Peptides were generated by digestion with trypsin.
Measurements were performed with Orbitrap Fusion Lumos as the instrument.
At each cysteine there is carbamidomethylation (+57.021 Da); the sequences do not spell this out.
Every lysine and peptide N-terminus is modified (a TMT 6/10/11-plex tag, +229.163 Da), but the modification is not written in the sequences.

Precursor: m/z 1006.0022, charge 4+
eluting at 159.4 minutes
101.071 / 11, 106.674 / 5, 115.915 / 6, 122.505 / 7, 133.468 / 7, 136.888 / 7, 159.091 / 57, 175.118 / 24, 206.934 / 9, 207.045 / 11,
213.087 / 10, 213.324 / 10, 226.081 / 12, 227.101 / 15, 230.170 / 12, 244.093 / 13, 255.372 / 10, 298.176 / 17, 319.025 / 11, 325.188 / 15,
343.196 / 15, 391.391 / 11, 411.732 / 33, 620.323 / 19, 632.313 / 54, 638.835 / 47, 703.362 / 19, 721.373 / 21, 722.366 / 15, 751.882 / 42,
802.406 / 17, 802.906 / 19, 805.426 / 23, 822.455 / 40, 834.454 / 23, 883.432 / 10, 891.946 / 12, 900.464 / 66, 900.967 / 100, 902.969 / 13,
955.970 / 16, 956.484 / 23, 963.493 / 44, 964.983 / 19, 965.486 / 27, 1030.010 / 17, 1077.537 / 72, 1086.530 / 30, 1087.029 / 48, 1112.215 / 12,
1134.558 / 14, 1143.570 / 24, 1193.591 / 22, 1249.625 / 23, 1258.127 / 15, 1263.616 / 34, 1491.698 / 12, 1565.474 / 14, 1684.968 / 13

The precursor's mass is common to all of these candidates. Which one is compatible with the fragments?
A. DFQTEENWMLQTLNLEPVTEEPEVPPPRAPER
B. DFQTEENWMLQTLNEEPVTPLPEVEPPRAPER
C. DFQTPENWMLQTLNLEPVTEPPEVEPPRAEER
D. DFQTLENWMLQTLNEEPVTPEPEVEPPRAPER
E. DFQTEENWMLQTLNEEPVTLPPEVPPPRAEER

Choice D (DFQTLENWMLQTLNEEPVTPEPEVEPPRAPER). The number of matched b and y ions is 11 for A, 8 for B, 6 for C, 18 for D and 6 for E.

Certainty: 99%
Peak identities: y1 175.12, y7 822.46, y7++ 411.73, y11++ 638.84, y12++ 703.36, y13++ 751.88, y14++ 802.41, y16++ 900.46, y17++ 964.98, y19++ 1086.53, y21++ 1193.59, y29+++ 1134.56, b3 620.32, b4 721.37, b5 834.45, b6 963.49, b7 1077.54, b8 1263.62, y7-NH3 805.43, y16-NH3++ 891.95, internal-EN-H2O 226.08, internal-EP 227.10, internal-EN 244.09, internal-PVT 298.18, internal-QTL-H2O 325.19, internal-QTL 343.20, immonium Q 101.07, immonium W 159.09, cleaved tag 230.17, y14++ M+1 802.91, y16++ M+1 900.97, y17++ M+1 965.49, y19++ M+1 1087.03